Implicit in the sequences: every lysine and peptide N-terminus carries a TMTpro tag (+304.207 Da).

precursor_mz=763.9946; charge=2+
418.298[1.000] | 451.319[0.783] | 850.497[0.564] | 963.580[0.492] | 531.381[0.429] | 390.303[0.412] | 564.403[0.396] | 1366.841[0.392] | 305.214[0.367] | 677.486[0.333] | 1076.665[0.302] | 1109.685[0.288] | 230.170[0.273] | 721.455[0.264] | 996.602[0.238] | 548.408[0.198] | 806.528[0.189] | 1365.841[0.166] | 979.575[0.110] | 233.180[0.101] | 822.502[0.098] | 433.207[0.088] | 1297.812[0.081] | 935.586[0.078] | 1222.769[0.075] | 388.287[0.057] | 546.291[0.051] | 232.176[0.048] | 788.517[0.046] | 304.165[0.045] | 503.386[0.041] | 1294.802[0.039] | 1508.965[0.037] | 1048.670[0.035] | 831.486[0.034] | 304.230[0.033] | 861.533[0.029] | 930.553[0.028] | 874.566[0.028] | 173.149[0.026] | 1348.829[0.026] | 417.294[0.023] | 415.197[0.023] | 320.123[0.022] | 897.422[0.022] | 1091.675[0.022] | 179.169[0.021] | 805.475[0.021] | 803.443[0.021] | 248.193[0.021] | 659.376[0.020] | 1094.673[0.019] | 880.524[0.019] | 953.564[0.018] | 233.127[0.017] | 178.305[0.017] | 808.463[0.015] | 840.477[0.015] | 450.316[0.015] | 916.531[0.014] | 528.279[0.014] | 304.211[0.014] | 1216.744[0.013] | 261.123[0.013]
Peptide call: LIW(+3.99)EILK
Match confidence: 0.60
Other candidates: IIW(+3.99)ELIK (confidence 0.30)
Leucine and isoleucine cannot be told apart here.
Ions assigned for the first candidate: b1 418.298, y1 451.319, b4 850.497, b5 963.580, b2 531.381, a1 390.303, y2 564.403, cleaved tag 305.214, y3 677.486, b6 1076.665, y6 1109.685, b3 721.455, y5 996.602, y4 806.528, y5-NH3 979.575, a4 822.502, internal-IW(+3.99)E 433.207, a5 935.586, internal-IW(+3.99)EI 546.291, y4-H2O 788.517, internal-IW(+3.99) 304.165, a2 503.386, a6 1048.670, internal-IW(+3.99)E-H2O 415.197, internal-W(+3.99)E 320.123, y6-H2O 1091.675

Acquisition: organism=Mus musculus. The protease here was trypsin. Instrument for these spectra: Orbitrap Fusion Lumos.